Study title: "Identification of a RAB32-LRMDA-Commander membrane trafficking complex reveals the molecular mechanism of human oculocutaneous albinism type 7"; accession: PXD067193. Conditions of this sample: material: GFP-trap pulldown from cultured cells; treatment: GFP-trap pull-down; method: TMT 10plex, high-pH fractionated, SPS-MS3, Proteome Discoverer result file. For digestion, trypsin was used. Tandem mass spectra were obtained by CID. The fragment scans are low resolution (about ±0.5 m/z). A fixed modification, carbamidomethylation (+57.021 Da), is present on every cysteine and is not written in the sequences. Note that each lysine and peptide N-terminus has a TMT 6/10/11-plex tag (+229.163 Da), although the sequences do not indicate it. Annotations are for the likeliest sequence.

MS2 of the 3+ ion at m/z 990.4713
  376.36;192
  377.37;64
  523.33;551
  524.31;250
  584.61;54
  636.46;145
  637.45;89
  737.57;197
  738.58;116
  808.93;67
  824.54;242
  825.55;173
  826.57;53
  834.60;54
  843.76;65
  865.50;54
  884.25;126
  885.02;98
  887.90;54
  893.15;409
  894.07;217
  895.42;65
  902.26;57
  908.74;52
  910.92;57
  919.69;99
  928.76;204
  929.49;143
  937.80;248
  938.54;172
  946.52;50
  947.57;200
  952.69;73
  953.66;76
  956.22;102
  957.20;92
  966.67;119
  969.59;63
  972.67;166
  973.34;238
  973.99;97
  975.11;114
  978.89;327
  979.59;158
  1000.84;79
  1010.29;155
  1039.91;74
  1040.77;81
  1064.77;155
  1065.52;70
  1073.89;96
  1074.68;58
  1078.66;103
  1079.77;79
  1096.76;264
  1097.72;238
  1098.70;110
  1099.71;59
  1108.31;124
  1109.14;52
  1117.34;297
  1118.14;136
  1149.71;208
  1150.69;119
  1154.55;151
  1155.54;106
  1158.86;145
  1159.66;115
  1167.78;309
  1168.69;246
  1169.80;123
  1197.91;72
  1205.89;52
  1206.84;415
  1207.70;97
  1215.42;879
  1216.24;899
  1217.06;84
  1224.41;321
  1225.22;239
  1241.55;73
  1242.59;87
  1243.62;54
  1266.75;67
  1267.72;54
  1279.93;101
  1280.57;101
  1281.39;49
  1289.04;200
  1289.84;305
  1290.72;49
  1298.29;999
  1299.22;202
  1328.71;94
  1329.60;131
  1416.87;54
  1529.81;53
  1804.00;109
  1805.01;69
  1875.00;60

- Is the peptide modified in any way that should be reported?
  No, there is none to report.

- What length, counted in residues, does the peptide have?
  Residue count: 26.

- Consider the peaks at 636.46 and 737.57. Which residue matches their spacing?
  The difference is 101.11, which corresponds to threonine (T), residue mass 101.05.

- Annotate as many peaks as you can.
  y1: 376.36
y2: 523.33
y3: 636.46
y4: 737.57
y5: 824.54
y6: 952.69
y8: 1096.76
y9++: 584.61
y10: 1266.75
y17++: 908.74
b6: 895.42
b9: 1154.55
b10: 1241.55
b11: 1328.71
b14: 1529.81
b15++: 808.93
b17++: 902.26
b18++: 937.80
b21++: 1073.89
b22++: 1117.34
b24++: 1224.41
y8-H2O: 1078.66
y9-H2O: 1149.71
b17-H2O++: 893.15
b21-H2O++: 1064.77
b22-H2O++: 1108.31
b24-H2O++: 1215.42
y9 or b23++: 1167.78
y1 isotope: 377.37
y2 isotope: 524.31
y4 isotope: 738.58
y8-H2O isotope: 1079.77
y9-H2O isotope: 1150.69
b9 isotope: 1155.54
y10 isotope: 1267.72

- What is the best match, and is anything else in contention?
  {"YSQGDDDGSSSSGGSSVAGSQSTLFK": "almost certain, 99%"}

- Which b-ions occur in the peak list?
  b6, b9, b10, b11, b14, b15, b17, b18, b21, b22 and b24.

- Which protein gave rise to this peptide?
  SUN domain-containing protein 2 (SUN2, Q9UH99), residues 11 to 36.

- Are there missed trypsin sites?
  None present.